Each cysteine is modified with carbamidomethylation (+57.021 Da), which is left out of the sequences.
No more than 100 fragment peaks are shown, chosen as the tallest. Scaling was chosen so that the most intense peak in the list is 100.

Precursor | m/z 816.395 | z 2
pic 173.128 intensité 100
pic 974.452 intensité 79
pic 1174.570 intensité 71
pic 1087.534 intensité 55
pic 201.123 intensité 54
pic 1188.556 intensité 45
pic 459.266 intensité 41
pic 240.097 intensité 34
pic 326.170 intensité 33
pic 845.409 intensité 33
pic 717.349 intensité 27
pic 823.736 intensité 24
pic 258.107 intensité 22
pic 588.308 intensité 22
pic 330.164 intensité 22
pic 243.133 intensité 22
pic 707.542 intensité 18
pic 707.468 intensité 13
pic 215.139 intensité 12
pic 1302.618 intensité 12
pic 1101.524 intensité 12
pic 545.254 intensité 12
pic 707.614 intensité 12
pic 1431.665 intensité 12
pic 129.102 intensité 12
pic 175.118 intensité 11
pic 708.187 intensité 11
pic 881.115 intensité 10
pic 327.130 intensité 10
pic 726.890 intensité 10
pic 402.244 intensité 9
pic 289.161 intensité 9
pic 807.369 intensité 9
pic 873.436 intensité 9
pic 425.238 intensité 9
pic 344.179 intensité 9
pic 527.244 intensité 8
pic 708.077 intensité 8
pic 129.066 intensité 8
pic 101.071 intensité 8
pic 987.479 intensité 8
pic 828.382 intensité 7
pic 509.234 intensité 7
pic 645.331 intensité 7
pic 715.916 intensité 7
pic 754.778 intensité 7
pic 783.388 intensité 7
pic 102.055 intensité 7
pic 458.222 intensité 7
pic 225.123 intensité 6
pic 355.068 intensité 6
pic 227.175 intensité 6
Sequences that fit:
1) SIEQSIEQEEGLNR: confident, 99%
Monoisotopic mass: 1630.7798 Da
Cleavages seen: 12 of 13
Residues whose order the peaks leave open: S1-I2
Fragment ions: 101.071 [immonium Q] | 102.055 [immonium E] | 173.128 [a2] | 175.118 [y1] | 201.123 [b2] | 215.139 [internal IE-CO] | 225.123 [internal IE-H2O] | 240.097 [internal EQ-H2O] | 243.133 [internal IE] | 258.107 [internal EQ] | 289.161 [y2] | 330.164 [b3] | 402.244 [y3] | 458.222 [b4] | 459.266 [y4] | 527.244 [b5-H2O] | 545.254 [b5] | 588.308 [y5] | 717.349 [y6] | 828.382 [y7-NH3] | 845.409 [y7] | 974.452 [y8] | 1087.534 [y9] | 1174.570 [y10] | 1302.618 [y11] | 1431.665 [y12]

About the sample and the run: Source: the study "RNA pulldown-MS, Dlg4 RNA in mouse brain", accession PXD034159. The sample is from Mus musculus. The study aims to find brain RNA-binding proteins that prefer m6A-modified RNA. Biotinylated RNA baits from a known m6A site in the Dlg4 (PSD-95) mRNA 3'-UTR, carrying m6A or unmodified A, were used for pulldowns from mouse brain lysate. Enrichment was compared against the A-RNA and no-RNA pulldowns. enzyme=trypsin. Data acquired on Q Exactive HF.